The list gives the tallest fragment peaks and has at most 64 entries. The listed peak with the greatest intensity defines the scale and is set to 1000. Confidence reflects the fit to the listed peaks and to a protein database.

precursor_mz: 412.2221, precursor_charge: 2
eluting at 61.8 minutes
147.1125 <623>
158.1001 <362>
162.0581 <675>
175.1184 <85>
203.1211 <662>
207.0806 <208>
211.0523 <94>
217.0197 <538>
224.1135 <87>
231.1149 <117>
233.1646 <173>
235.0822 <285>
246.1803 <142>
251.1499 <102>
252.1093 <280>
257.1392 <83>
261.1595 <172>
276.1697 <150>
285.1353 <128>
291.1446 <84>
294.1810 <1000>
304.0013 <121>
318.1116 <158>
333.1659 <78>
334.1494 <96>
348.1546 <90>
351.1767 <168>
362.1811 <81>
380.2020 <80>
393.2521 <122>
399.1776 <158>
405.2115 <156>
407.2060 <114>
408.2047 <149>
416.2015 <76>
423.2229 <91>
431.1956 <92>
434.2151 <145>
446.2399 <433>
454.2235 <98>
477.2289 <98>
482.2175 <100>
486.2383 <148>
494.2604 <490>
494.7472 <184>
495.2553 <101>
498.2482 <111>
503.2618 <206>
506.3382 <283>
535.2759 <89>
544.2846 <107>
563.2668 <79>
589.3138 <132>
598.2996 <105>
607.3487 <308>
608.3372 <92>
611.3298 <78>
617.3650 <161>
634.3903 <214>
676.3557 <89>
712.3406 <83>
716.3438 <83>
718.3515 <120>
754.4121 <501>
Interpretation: GEMLVFK
Posterior probability: 95%
Modified residues: none
Formula: C38H62N8O10S
Theoretical neutral mass: 822.4310 Da
Precursor mass error: -1.6 ppm
Explained intensity: 19%
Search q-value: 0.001
Protein's organism: Bos taurus
Order not shown by the fragments: G1-M3
Peak assignments: 147.1125 is y1+ | 276.1697 is y2-H2O+ | 294.1810 is y2+ | 318.1116 is b3+ | 393.2521 is y3+ | 431.1956 is b4+ | 506.3382 is y4+
Probably co-isolated: MVNHFIAEFK, 3+, precursor 412.55. Ions: 231.1149 is b2+ | 423.2229 is y3+ | 482.2175 is b4+ | 494.2604 is y4+ | 607.3487 is y5+ | 754.4121 is y6+

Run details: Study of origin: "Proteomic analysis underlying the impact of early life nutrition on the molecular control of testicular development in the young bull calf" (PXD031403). The sample material stems from Bos taurus. Protein cleavage by trypsin. Acquired on Q Exactive with HCD.